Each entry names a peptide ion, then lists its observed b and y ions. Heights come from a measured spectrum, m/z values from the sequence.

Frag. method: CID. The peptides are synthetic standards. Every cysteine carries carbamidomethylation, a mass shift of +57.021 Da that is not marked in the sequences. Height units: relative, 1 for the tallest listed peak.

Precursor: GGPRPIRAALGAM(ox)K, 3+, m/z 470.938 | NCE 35
147.113: 0.061 (y1); 183.096: 0.004 (y3^2)
184.606: 0.004 (b4^2); 211.607: 0.006 (y4^2)
212.103: 0.027 (b3); 233.132: 0.002 (b5^2)
289.674: 0.009 (b6^2); 294.148: 0.032 (y2)
303.668: 0.003 (y6^2); 339.186: 0.004 (y7^2)
365.185: 0.013 (y3); 367.725: 0.178 (b7^2)
368.204: 0.178 (b4); 417.237: 0.008 (y8^2)
422.207: 0.067 (y4); 438.762: 0.032 (b9^2)
465.257: 0.243 (b5); 495.304: 0.036 (b10^2)
522.305: 0.059 (y10^2); 523.815: 0.128 (b11^2)
535.291: 0.037 (y5); 559.333: 1.000 (b12^2)
578.341: 0.030 (b6); 600.356: 0.003 (y11^2)
606.328: 0.028 (y6); 632.851: 0.954 (b13^2)
648.882: 0.003 (y12^2); 677.365: 0.046 (y7)
677.393: 0.046 (y13^2); 734.442: 0.001 (b7)
805.479: 0.002 (b8); 833.466: 0.002 (y8)
876.516: 0.001 (b9); 1117.659: 0.001 (b12)

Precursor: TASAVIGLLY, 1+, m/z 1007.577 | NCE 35
295.165: 0.009 (y2); 331.161: 0.002 (b4)
408.249: 0.004 (y3); 430.230: 0.028 (b5)
465.271: 0.012 (y4); 543.314: 0.095 (b6)
578.355: 0.130 (y5); 600.335: 0.120 (b7)
677.423: 0.259 (y6); 713.419: 0.606 (b8)
748.460: 0.009 (y7); 826.503: 1.000 (b9)
835.492: 0.017 (y8); 906.529: 0.001 (y9)

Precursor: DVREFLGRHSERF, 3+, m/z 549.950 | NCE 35
166.086: 0.011 (y1); 186.106: 0.002 (b3^2)
215.103: 0.010 (b2); 226.119: 0.009 (y3^2)
250.627: 0.002 (b4^2); 322.187: 0.055 (y2)
324.161: 0.003 (b5^2); 338.164: 0.023 (y5^2)
371.204: 0.021 (b3); 409.214: 0.008 (b7^2)
416.215: 0.014 (y6^2); 444.725: 0.030 (y7^2)
451.230: 0.039 (y3); 487.264: 0.107 (b8^2)
500.246: 0.058 (b4); 501.267: 1.000 (y8^2)
538.262: 0.112 (y4); 574.802: 0.072 (y9^2)
599.310: 0.018 (b10^2); 639.323: 0.069 (y10^2)
647.315: 0.021 (b5); 663.831: 0.155 (b11^2)
675.321: 0.130 (y5); 717.373: 0.009 (y11^2)
741.882: 0.055 (b12^2); 760.399: 0.016 (b6)
817.420: 0.019 (b7); 831.422: 0.001 (y6)
888.443: 0.001 (y7); 973.521: 0.003 (b8)
1001.528: 0.001 (y8)

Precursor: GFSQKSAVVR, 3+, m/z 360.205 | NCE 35
175.119: 0.037 (y1); 187.132: 0.084 (y3^2)
205.097: 0.208 (b2); 222.650: 0.013 (y4^2)
266.166: 0.055 (y5^2); 274.187: 0.182 (y2)
292.129: 0.033 (b3); 318.161: 0.046 (b6^2)
330.214: 0.048 (y6^2); 353.680: 0.072 (b7^2)
373.256: 0.211 (y3); 394.243: 0.136 (y7^2)
403.214: 0.062 (b8^2); 420.188: 0.026 (b4)
437.759: 1.000 (y8^2); 444.293: 0.079 (y4)
452.748: 0.019 (b9^2); 511.293: 0.008 (y9^2)
531.325: 0.029 (y5); 548.283: 0.012 (b5)
635.315: 0.006 (b6); 659.420: 0.003 (y6)
706.352: 0.019 (b7); 787.478: 0.002 (y7)
805.420: 0.002 (b8)

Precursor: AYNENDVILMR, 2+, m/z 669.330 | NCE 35
235.108: 0.088 (b2); 306.159: 0.281 (y2)
316.202: 0.007 (y5^2); 349.151: 0.080 (b3)
419.243: 1.000 (y3); 430.737: 0.005 (y7^2)
478.193: 0.131 (b4); 495.258: 0.022 (y8^2)
532.328: 0.646 (y4); 552.279: 0.760 (y9^2)
592.236: 0.091 (b5); 631.396: 0.222 (y5)
633.811: 0.126 (y10^2); 707.263: 0.105 (b6)
746.423: 0.218 (y6); 806.332: 0.249 (b7)
860.466: 0.491 (y7); 919.416: 0.356 (b8)
989.508: 0.299 (y8); 1032.500: 0.207 (b9)
1103.551: 0.446 (y9); 1163.540: 0.266 (b10)
1266.615: 0.002 (y10)

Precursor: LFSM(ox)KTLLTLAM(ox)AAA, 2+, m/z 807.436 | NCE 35
232.129: 0.001 (y3); 261.160: 0.010 (b2)
348.192: 0.007 (b3); 379.165: 0.066 (y4)
419.231: 0.003 (b7^2); 450.202: 0.126 (y5)
495.227: 0.019 (b4); 526.296: 0.004 (b9^2)
560.326: 0.009 (y11^2); 563.286: 0.122 (y6)
618.357: 0.068 (b11^2); 623.322: 0.085 (b5)
633.843: 0.014 (y12^2); 664.333: 0.367 (y7)
677.359: 0.094 (y13^2); 691.875: 0.298 (b12^2)
724.370: 0.089 (b6); 727.393: 0.671 (b13^2)
750.894: 0.026 (y14^2); 762.912: 1.000 (b14^2)
777.417: 0.196 (y8); 837.454: 0.214 (b7)
890.502: 0.038 (y9); 950.538: 0.719 (b8)
991.549: 0.026 (y10); 1051.586: 0.302 (b9)
1119.644: 0.026 (y11); 1164.670: 0.334 (b10)
1235.707: 0.224 (b11); 1266.680: 0.021 (y12)
1353.712: 0.020 (y13); 1382.742: 0.022 (b12)
1453.779: 0.003 (b13); 1524.816: 0.001 (b14)

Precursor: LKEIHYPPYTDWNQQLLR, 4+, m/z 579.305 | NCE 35
175.119: 0.113 (y1); 186.118: 0.008 (b3^2)
201.147: 0.019 (y3^2); 242.186: 0.030 (b2)
262.150: 0.020 (b6^3); 265.176: 0.018 (y4^2)
288.203: 0.304 (y2); 294.501: 0.002 (b7^3)
311.190: 0.024 (b5^2); 326.852: 0.003 (b8^3)
329.206: 0.083 (y5^2); 371.229: 0.033 (b3)
381.206: 0.017 (b9^3); 386.227: 0.182 (y6^2)
392.721: 0.128 (b6^2); 401.287: 0.502 (y3)
441.248: 0.058 (b7^2); 479.267: 0.207 (y7^2)
484.313: 0.032 (b4); 489.774: 0.030 (b8^2)
515.258: 0.317 (b12^3); 529.346: 0.613 (y4)
553.272: 0.462 (b13^3); 571.306: 0.517 (b9^2)
587.304: 0.039 (y9^2); 595.958: 0.554 (b14^3)
621.372: 0.162 (b5); 621.830: 0.162 (b10^2)
638.644: 0.381 (b15^3); 648.664: 0.024 (y15^3)
657.404: 0.383 (y5); 676.339: 0.505 (b16^3)
679.343: 1.000 (b11^2); 717.362: 0.072 (y11^2)
734.376: 0.053 (y17^3); 765.889: 0.076 (y12^2)
771.447: 0.147 (y6); 772.383: 0.569 (b12^2)
784.435: 0.139 (b6); 829.404: 0.368 (b13^2)
847.420: 0.003 (y13^2); 881.488: 0.026 (b7)
893.433: 0.138 (b14^2); 915.950: 0.013 (y14^2)
957.463: 0.101 (b15^2); 957.526: 0.101 (y7)
972.492: 0.002 (y15^2); 1014.005: 0.030 (b16^2)
1037.013: 0.003 (y16^2); 1070.547: 0.002 (b17^2)
1072.553: 0.007 (y8)

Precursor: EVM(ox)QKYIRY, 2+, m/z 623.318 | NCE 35
182.081: 0.002 (y1); 229.118: 0.007 (b2)
307.668: 0.001 (y4^2); 338.182: 0.058 (y2)
371.716: 0.003 (y5^2); 376.154: 0.010 (b3)
398.189: 0.001 (b6^2); 435.745: 0.004 (y6^2)
451.266: 0.057 (y3); 454.731: 0.002 (b7^2)
504.212: 0.004 (b4); 509.263: 0.151 (y7^2)
532.781: 0.151 (b8^2); 558.797: 0.094 (y8^2)
614.330: 1.000 (y4); 632.307: 0.002 (b5)
742.425: 0.054 (y5); 795.371: 0.010 (b6)
870.483: 0.052 (y6); 908.455: 0.016 (b7)
1017.519: 0.018 (y7); 1064.556: 0.001 (b8)
1116.587: 0.001 (y8)

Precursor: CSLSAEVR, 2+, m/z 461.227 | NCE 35
175.119: 0.065 (y1); 248.070: 0.241 (b2)
274.187: 0.433 (y2); 281.153: 0.006 (y5^2)
337.695: 0.028 (y6^2); 361.154: 0.355 (b3)
381.211: 0.004 (y7^2); 403.230: 0.206 (y3)
448.186: 0.105 (b4); 474.267: 0.368 (y4)
519.223: 0.022 (b5); 561.299: 1.000 (y5)
648.266: 0.122 (b6); 674.383: 0.733 (y6)
747.334: 0.025 (b7); 761.415: 0.079 (y7)

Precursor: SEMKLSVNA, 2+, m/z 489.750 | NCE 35
204.098: 0.136 (y2); 217.082: 0.277 (b2)
295.154: 0.008 (b5^2); 303.166: 0.070 (y3)
316.192: 0.025 (y6^2); 348.122: 0.074 (b3)
381.713: 0.037 (y7^2); 388.205: 0.112 (b7^2)
390.198: 0.099 (y4); 445.226: 1.000 (b8^2)
476.217: 0.103 (b4); 503.282: 0.071 (y5)
589.301: 0.194 (b5); 631.377: 0.153 (y6)
676.333: 0.116 (b6); 762.418: 0.532 (y7)
775.402: 0.268 (b7); 889.445: 0.021 (b8)
891.460: 0.023 (y8)

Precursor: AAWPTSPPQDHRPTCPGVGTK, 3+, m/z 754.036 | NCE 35
231.140: 0.001 (y5^2); 305.182: 0.002 (y3)
329.161: 0.032 (b3); 404.250: 0.001 (y4)
410.205: 0.001 (y8^2); 426.214: 0.012 (b4)
458.731: 0.001 (y9^2); 461.272: 0.002 (y5)
527.261: 0.008 (b5); 536.782: 0.013 (y10^2)
558.325: 0.003 (y6); 605.311: 0.128 (y11^2)
614.293: 0.034 (b6); 672.826: 0.014 (b12^2)
711.346: 0.005 (b7); 718.355: 0.008 (y7)
721.352: 0.002 (b13^2); 775.381: 0.012 (y14^2)
808.399: 0.004 (b8); 851.891: 0.006 (b15^2)
867.423: 0.075 (y16^2); 900.418: 0.004 (b16^2)
917.947: 0.051 (y17^2); 928.928: 0.001 (b17^2)
936.457: 0.001 (b9); 966.473: 1.000 (y18^2)
1051.484: 0.017 (b10); 1057.497: 0.023 (b20^2)
1059.513: 0.016 (y19^2); 1072.557: 0.004 (y10)
1188.543: 0.001 (b11); 1209.616: 0.031 (y11)
1324.643: 0.001 (y12); 1344.644: 0.001 (b12)